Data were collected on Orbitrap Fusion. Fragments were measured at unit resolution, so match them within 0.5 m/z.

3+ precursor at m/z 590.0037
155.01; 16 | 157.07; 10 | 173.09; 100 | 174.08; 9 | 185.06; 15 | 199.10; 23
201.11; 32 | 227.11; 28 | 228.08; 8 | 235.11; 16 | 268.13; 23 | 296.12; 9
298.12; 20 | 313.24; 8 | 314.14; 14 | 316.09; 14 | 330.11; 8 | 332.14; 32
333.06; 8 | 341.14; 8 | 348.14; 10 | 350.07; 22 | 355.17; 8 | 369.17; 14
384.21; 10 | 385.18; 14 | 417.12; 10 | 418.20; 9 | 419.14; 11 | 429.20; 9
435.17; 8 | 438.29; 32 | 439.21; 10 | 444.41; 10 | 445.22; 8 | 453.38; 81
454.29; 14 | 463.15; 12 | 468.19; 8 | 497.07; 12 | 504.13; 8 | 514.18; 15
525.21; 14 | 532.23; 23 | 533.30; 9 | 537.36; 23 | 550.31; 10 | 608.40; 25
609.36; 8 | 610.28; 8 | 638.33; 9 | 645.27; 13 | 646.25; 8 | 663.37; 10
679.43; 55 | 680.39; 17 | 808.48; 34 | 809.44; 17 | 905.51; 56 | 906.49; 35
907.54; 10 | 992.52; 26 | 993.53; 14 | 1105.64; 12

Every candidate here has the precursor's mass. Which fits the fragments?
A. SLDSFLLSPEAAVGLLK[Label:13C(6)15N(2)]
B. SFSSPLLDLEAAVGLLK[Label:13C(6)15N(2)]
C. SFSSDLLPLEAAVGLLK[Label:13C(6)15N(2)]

Select A (SLDSFLLSPEAAVGLLK[Label:13C(6)15N(2)]). Per candidate, the matched b and y ions number 17 for A, 9 for B and 9 for C.

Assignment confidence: confident
Annotation: y1 at 155.01; a2 at 173.09; b2 at 201.11; y2 at 268.13; b3-H2O at 298.12; b3 at 316.09; b6 2+ at 332.14; b4-H2O at 385.18; y4 at 438.29; y4 13C at 439.21; y9 2+ at 453.38; y10 2+ at 497.07; b5-H2O at 532.23; b5-H2O 13C at 533.30; y5 at 537.36; b5 at 550.31; y6 at 608.40; y6 13C at 609.36; b6-H2O at 645.27; b6 at 663.37; y7 at 679.43; y7 13C at 680.39; y8 at 808.48; y8 13C at 809.44; y9 at 905.51; y9 13C at 906.49; y10 at 992.52; y10 13C at 993.53; y11 at 1105.64